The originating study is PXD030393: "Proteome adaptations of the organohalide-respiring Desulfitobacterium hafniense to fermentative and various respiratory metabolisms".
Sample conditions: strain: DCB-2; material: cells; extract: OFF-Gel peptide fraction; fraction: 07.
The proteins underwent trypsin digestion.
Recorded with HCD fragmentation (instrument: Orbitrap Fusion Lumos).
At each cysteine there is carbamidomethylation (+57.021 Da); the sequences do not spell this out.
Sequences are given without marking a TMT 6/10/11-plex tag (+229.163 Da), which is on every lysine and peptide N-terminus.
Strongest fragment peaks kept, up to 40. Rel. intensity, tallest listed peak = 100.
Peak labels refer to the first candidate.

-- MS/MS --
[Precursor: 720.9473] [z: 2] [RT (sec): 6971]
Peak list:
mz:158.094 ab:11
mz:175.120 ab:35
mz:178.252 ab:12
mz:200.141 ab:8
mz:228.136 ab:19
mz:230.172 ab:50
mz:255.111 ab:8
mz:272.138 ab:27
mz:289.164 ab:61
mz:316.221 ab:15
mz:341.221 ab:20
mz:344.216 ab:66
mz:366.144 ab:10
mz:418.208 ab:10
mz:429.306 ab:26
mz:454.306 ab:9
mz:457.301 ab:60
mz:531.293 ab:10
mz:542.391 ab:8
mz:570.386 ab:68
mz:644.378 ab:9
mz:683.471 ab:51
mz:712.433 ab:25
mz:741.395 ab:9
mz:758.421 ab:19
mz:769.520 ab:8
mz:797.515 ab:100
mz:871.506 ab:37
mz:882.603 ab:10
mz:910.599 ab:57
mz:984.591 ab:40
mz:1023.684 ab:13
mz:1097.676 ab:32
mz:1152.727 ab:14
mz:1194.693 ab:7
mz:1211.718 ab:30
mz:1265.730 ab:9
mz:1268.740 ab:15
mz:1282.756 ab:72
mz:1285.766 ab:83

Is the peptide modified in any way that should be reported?
No reportable modification.

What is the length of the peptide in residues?
It contains 10 residues.

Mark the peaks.
175.120 y1+ +R, 289.164 y2+ +N, 418.208 y3+ +E, 531.293 y4+ +I, 644.378 y5+ +L, 758.421 y6+ +N, 871.506 y7+ +L, 984.591 y8+ +L, 1097.676 y9+ +L, 344.216 b1+ +N, 457.301 b2+ +L, 570.386 b3+ +L, 683.471 b4+ +L, 797.515 b5+ +N, 910.599 b6+ +L, 1023.684 b7+ +I, 1152.727 b8+ +E, 158.094 y1-NH3+, 272.138 y2-NH3+, 741.395 y6-NH3+, 316.221 a1+, 429.306 a2+, 542.391 a3+, 769.520 a5+, 882.603 a6+, 712.433 prec-NH3++, 200.141 LN-CO internal, 228.136 LN internal, 341.221 LLN internal, 454.306 LLLN internal, 230.172 tag ion

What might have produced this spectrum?
NLLLNLIENR
Posterior probability: 99%

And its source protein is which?
Ferredoxin (Dhaf_4322, B8FUQ7), residues 18 to 27.

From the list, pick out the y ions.
y1, y2, y3, y4, y5, y6, y7, y8 and y9.